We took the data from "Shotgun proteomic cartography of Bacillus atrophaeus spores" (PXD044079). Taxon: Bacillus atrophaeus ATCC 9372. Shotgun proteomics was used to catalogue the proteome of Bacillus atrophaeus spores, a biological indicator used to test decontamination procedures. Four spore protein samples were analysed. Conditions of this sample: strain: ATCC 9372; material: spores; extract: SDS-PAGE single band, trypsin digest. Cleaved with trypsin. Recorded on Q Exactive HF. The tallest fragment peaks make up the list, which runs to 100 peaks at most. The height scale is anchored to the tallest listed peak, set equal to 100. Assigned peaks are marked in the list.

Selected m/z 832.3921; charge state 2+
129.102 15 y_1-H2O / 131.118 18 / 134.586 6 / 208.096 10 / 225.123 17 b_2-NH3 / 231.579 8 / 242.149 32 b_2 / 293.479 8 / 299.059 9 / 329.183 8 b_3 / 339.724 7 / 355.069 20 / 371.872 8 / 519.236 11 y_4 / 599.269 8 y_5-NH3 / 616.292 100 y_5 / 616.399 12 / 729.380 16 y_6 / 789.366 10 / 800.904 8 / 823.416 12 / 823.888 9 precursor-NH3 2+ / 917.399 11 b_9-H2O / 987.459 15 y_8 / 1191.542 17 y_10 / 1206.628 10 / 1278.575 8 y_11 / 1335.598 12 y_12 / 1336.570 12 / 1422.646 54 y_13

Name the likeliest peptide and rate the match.
LQSGSGFEELPENEK, near certain